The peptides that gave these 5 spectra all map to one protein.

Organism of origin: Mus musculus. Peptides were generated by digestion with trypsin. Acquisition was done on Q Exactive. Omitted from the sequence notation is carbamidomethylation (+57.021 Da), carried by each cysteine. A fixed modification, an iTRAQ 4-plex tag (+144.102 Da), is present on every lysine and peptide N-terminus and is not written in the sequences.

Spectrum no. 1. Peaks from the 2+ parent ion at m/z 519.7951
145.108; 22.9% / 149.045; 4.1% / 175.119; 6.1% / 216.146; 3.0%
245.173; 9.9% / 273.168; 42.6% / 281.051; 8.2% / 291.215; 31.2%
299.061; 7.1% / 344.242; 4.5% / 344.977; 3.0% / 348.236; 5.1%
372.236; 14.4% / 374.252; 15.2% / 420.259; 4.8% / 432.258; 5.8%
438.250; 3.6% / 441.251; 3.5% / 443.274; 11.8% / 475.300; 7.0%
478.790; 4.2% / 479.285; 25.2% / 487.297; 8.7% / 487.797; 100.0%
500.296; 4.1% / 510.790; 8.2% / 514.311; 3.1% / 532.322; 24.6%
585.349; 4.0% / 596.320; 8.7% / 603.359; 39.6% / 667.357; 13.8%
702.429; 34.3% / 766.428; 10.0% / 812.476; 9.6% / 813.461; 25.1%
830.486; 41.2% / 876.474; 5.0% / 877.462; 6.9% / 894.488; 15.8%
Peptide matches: {"QVAGTM[+15.9949]K": "99%"}
Assignments:
145.11: intact tag
245.17: a1
273.17: b1
291.22: y1
344.24: a2
372.24: b2
374.25: y2-CH4SO
438.25: y2
443.27: b3
475.30: y3-CH4SO
487.80: prec-CH4SO++
500.30: b4
510.79: prec-H2O++
532.32: y4-CH4SO
596.32: y4
603.36: y5-CH4SO
667.36: y5
702.43: y6-CH4SO
766.43: y6

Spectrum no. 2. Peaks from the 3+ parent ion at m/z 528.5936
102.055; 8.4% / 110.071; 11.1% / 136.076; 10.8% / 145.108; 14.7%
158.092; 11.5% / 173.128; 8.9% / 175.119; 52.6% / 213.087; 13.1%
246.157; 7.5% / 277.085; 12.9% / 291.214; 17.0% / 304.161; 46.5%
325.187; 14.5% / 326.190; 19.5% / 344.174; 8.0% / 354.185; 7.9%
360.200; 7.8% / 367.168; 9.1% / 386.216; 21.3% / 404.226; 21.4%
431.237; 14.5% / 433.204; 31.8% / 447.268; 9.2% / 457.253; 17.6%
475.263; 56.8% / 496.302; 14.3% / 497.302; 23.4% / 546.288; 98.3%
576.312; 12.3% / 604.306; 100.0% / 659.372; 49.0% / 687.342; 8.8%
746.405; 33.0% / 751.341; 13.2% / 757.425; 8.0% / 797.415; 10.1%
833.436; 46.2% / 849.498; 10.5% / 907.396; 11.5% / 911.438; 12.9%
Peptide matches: {"TGTAEM[+15.9949]SSILEER": "99%"}
Assignments:
102.06: imm. E
145.11: intact tag
158.09: y1-NH3
175.12: y1
246.16: b1
277.09: internal EM[+15.9949]
304.16: y2
386.22: b3-H2O
404.23: b3
433.20: y3
447.27: a4
457.25: b4-H2O
475.26: b4
546.29: y4
576.31: a5
604.31: b5
659.37: y5
687.34: b6-CH4SO
746.41: y6
751.34: b6
833.44: y7
907.40: b8-H2O

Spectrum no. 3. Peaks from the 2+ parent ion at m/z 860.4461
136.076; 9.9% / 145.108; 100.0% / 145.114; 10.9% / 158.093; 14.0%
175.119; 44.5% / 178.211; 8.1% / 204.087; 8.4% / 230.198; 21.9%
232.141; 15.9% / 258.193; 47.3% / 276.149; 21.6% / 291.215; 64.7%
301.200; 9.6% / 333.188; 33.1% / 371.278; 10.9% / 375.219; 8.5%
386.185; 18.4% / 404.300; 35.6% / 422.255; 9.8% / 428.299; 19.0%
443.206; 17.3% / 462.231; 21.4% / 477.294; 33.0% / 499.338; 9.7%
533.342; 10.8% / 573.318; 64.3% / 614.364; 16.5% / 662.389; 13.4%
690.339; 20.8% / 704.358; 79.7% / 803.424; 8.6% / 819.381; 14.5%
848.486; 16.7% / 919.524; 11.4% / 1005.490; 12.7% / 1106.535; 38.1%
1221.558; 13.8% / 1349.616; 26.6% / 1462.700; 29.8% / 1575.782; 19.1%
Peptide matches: {"ILGADTSVDLEETGR": "99%"}
Assignments:
145.11: intact tag
158.09: y1-NH3
175.12: y1
230.20: a1
232.14: y2
258.19: b1
333.19: y3
371.28: b2
428.30: b3
462.23: y4
499.34: b4
614.36: b5
704.36: y6
819.38: y7
1005.49: y9
1106.54: y10
1221.56: y11
1349.62: y13
1462.70: y14

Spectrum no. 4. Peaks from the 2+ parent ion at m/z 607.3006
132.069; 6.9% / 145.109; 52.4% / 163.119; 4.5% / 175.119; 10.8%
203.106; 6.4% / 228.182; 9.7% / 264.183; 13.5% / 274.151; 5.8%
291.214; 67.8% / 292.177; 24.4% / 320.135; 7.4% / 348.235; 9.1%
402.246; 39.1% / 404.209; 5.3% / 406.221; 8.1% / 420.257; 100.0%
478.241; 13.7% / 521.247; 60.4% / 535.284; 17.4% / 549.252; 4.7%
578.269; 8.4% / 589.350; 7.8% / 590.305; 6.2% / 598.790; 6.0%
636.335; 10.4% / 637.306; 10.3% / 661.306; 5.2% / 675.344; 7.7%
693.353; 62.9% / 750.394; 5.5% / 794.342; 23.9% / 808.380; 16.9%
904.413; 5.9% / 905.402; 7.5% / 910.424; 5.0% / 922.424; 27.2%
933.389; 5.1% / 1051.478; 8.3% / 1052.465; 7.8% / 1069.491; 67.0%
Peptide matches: {"FNDGTDEK": "99%"}
Assignments:
145.11: intact tag
264.18: a1
291.21: y1
292.18: b1
402.25: y2-H2O
406.22: b2
420.26: y2
521.25: b3
535.28: y3
578.27: b4
598.79: prec-NH3++
636.34: y4
661.31: b5-H2O
675.34: y5-H2O
693.35: y5
794.34: b6
808.38: y6
904.41: y7-H2O
905.40: y7-NH3
922.42: y7

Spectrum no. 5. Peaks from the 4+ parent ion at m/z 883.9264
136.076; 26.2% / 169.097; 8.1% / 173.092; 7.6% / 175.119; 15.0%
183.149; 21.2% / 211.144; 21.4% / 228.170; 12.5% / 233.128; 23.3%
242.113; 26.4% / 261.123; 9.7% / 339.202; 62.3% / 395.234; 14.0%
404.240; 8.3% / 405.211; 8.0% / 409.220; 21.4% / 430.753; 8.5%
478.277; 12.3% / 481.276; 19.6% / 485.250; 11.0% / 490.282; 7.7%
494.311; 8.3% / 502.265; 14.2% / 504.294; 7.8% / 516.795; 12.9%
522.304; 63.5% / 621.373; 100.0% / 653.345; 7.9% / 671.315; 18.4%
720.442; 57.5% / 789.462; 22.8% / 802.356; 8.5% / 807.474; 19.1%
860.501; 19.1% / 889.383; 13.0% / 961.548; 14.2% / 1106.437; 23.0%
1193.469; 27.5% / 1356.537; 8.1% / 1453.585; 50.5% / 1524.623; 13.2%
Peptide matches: {"YTIVVSATASDAAPLQYLAPYSGCSMGEYFR": "99%"}
Assignments:
136.08: imm. Y
169.10: internal AP
173.09: internal AT
175.12: y1
183.15: internal PL-CO
211.14: internal PL
233.13: internal PY-CO
261.12: internal PY
339.20: internal PLQ
405.21: internal LQY
409.22: b2
485.25: y3
494.31: a3
502.27: internal PLQY
504.29: b3-H2O
522.30: b3
621.37: b4
671.32: y5
720.44: b5
789.46: b6-H2O
802.36: y6
807.47: b6
860.50: b7-H2O
889.38: y7
961.55: b8-H2O
1106.44: y9
1193.47: y10
1356.54: y11
1453.59: y12
1524.62: y13

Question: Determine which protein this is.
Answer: ATP synthase F(1) complex subunit alpha, mitochondrial (Atp5f1a, Q03265).

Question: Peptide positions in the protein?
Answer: TGTAEMSSILEER (46-58), ILGADTSVDLEETGR (59-73), FNDGTDEK (232-239), YTIVVSATASDAAPLQYLAPYSGCSMGEYFR (271-301), QVAGTMK (428-434).

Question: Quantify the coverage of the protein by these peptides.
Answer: They account for 74 of the protein's 553 residues (13%).